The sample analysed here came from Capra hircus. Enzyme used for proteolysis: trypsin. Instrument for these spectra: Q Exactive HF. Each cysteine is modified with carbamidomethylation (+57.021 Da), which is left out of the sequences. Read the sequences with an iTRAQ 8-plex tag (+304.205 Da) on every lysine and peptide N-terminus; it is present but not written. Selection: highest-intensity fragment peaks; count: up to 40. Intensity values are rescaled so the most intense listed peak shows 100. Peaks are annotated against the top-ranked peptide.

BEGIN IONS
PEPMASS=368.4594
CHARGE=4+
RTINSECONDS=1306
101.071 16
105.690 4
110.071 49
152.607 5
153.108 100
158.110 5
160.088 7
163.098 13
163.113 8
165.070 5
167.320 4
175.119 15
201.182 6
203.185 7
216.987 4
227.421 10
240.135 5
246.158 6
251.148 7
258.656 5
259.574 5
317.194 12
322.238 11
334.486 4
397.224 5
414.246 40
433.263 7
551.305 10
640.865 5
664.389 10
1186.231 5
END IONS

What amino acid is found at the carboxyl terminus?
Residue: arginine (R).

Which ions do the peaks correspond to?
175.119 = y1 +R; 246.158 = y2 +A; 317.194 = y3 +A; 414.246 = y4 +P; 551.305 = y5 +H; 664.389 = y6 +L; 397.224 = y4-NH3; 240.135 = int(PAA); 101.071 = imm(Q); 110.071 = imm(H)

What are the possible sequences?
* QM[Oxidation]QVLHPAAR | confident

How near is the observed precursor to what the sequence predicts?
Error +0.4 ppm vs. calculated m/z 368.4593.

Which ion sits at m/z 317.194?
It is y3 at m/z 317.194: the last 3 residues (AAR), charge 1+.

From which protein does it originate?
T-complex protein 1 subunit delta (CCT4, A0A452EJT8), residues 86 to 95 (shared; other genes: 2).